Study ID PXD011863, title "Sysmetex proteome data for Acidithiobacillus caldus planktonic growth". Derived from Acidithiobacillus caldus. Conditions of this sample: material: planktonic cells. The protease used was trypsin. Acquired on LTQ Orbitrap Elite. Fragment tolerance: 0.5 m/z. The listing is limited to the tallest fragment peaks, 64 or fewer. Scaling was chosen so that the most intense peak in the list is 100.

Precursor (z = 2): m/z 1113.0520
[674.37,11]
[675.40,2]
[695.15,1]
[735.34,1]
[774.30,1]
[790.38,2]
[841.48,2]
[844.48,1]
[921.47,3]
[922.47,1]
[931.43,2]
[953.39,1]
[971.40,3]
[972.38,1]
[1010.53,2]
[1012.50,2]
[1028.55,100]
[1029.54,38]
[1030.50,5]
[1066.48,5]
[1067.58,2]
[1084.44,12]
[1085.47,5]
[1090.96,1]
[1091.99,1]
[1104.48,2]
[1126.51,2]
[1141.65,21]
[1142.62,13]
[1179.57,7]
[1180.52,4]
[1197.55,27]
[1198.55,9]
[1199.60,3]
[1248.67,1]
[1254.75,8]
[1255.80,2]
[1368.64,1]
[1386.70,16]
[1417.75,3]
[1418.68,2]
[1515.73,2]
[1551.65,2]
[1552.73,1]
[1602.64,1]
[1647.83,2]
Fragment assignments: y6 (674.37) | y8 +GL (844.48) | y10 +PS (1028.55) | y11 +L (1141.65) | y12 +L (1254.75) | y13 +Y (1417.75) | b8 (971.40) | b9 +L (1084.44) | b10 +L (1197.55) | b14 (1551.65) | y10-H2O (1010.53) | b9-H2O (1066.48) | b10-H2O (1179.57) | y6 M+1 (675.40) | b8 M+1 (972.38) | y10 M+1 (1029.54) | b9-H2O M+1 (1067.58) | b9 M+1 (1085.47) | y11 M+1 (1142.62) | b10-H2O M+1 (1180.52) | b10 M+1 (1198.55) | y12 M+1 (1255.80) | y13 M+1 (1418.68) | b14 M+1 (1552.73)
Proposed peptide: YLADDTEYLLPSGLPTATER (fairly confident, 90%)
Monoisotopic mass: 2224.0899 Da
Cleavages seen: 6 of 19
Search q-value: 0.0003
Neutral mass: 2224.089 Da
Residues the ladder does not order: Y1-E7, P11-S12, G13-L14, P15-R20